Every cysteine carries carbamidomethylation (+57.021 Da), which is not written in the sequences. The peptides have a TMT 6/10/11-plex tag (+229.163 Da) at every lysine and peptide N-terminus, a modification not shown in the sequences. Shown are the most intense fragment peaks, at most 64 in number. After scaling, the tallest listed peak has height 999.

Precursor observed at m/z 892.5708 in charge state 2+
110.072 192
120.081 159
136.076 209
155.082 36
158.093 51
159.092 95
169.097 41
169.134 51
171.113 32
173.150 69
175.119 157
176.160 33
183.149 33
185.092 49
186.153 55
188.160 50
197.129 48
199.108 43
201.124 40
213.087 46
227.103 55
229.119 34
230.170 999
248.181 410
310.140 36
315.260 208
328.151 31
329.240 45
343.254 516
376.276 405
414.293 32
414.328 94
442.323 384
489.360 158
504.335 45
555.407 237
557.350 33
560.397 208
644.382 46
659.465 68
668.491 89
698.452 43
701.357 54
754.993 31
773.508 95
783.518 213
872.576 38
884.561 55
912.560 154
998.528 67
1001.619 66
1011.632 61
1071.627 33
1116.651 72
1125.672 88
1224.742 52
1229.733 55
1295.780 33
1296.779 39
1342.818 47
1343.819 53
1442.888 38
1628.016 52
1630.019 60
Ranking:
* LVLLDEVNVALK (99%)
Modifications: only the fixed ones
Chemical formula: C77[13C]8H148N16[15N]2O22
Calculated monoisotopic mass: 1783.1225 Da
Precursor error: +2.6 ppm
Matched intensity: 65%
Cleavages seen: 11 of 11
Source protein: Cob(I)yrinic acid a,c-diamide adenosyltransferase (Synpcc7942_0957, Q31PN2)
Protein positions: 141-152
Organism: Synechococcus elongatus
Observed mass: 1783.127 Da
Assigned peaks: int(VA) = 171.113; int(LD-CO) = 201.124; int(LD) = 229.119; whole tag = 230.170; a1 = 315.260; b1 = 343.254; y1 = 376.276; a2 = 414.328; b2 = 442.323; y2 = 489.360; b3 = 555.407; y3 = 560.397; y4 = 659.465; b4 = 668.491; y5 = 773.508; b5 = 783.518; y6 = 872.576; a6 = 884.561; b6 = 912.560; y7 = 1001.619; b7 = 1011.632; y8 = 1116.651; b8 = 1125.672; b9 = 1224.742; y9 = 1229.733; b10 = 1295.780; b10 13C = 1296.779; y10 = 1342.818; y10 13C = 1343.819

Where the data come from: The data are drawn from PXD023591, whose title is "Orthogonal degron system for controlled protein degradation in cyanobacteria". Species sampled: Synechococcus elongatus PCC 7942 = FACHB-805. The proteins were cleaved with trypsin.